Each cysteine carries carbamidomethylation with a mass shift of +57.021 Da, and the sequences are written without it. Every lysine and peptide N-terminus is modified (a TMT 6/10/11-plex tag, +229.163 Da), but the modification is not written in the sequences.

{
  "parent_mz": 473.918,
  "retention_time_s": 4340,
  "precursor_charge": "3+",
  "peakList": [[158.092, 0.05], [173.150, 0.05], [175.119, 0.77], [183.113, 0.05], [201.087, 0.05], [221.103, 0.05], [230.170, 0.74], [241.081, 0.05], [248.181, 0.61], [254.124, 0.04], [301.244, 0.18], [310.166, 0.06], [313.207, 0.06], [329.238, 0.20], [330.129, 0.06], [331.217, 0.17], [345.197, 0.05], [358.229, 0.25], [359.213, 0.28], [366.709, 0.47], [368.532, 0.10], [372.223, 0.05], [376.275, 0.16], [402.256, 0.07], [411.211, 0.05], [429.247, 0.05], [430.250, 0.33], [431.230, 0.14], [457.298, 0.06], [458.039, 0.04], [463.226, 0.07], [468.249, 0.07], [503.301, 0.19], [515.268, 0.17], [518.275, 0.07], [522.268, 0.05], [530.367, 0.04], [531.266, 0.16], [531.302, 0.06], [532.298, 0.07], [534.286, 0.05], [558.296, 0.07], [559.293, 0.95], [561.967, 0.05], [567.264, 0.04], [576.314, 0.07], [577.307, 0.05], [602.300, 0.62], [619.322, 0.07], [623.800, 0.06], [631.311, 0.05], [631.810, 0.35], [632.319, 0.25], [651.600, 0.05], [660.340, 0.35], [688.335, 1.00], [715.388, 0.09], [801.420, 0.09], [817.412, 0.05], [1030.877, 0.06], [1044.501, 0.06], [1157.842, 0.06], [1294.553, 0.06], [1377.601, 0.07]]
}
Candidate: EAEEISSNRR (prob. 99%)
Chemical formula: C54[13C]4H99N18[15N]O22
Calculated mass: 1418.7317 Da
Bond coverage: 8 of 9
Protein match: Conserved oligomeric Golgi complex subunit 8 (COG8, Q96MW5)
Residues: 131-140
Observed mass: 1418.732 Da
Identified fragments: 175.12 (y1); 331.22 (y2); 532.30 (y4); 619.32 (y5); 310.17 (y5^2); 366.71 (y6^2); 431.23 (y7^2); 531.27 (y9^2); 359.21 (b1); 430.25 (b2); 559.29 (b3); 688.34 (b4); 801.42 (b5); 158.09 (y1-17); 313.21 (y2-18); 515.27 (y4-17); 602.30 (y5-17); 715.39 (y6-17); 1044.50 (y9-17); 522.27 (y9-18^2); 402.26 (a2); 531.30 (a3); 660.34 (a4); 201.09 (int(AE)); 330.13 (int(AEE)); 230.17 (cleaved tag)

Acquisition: Source species: Homo sapiens. Conditions of this sample: material: lung tissue; clinical group: never-smoker lung adenocarcinoma without EGFR or ALK alteration; extract: tryptic peptides, high-pH reversed-phase fraction, global proteome; fraction: 23. Protease used: trypsin. Recorded with HCD fragmentation (instrument: Q Exactive).